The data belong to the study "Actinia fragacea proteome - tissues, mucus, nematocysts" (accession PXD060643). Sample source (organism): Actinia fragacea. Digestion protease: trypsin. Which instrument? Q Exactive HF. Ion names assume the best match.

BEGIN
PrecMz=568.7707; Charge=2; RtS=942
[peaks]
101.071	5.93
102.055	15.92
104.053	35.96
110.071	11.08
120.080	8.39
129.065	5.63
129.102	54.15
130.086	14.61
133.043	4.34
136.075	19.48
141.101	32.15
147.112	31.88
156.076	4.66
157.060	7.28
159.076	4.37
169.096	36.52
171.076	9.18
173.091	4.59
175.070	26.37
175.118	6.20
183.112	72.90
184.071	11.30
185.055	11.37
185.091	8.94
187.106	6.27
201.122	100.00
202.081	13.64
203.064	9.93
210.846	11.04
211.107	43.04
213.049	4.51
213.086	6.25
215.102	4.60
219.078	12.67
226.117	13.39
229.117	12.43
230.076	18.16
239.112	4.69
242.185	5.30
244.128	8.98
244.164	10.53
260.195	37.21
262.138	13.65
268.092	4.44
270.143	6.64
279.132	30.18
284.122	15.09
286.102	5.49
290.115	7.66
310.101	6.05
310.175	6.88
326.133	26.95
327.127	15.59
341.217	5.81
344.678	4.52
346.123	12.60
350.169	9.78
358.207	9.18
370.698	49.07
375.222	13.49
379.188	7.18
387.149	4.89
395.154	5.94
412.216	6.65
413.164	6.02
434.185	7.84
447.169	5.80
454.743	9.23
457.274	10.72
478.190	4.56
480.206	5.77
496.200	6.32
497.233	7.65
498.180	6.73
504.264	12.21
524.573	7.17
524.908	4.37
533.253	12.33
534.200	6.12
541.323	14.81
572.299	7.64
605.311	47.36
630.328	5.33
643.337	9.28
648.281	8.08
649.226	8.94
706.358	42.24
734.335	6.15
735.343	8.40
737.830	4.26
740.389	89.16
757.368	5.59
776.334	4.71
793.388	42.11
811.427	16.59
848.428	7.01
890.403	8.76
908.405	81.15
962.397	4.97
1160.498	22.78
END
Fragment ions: 147.112 y1, 260.195 y2, 375.222 y3, 504.264 y4, 605.311 y5, 706.358 y6, 793.388 y7, 229.117 b2, 129.102 y1-H2O, 130.086 y1-NH3, 242.185 y2-H2O, 344.678 y6-H2O 2+, 890.403 y8-H2O, 211.107 b2-H2O, 326.133 b3-H2O, 413.164 b4-H2O, 102.055 a1, 201.122 a2, 346.123 internal TED, 447.169 internal TTED
Shortlist:
- EVDSTTEDIK - almost certain, 99%
Mods: none
Error: +2.1 ppm
Protein: MICOS complex subunit MIC60 (LOC116307369, A0A6P8J1K4)
Location: 272-281
Observed mass: 1135.527 Da
Looks chimeric with: NDPAPADVNPK/2 at m/z 569.28, with 230.076 b2, 244.164 y2, 327.127 b3, 358.207 y3, 457.274 y4, 572.299 y5, 643.337 y6, 740.389 y7, 811.427 y8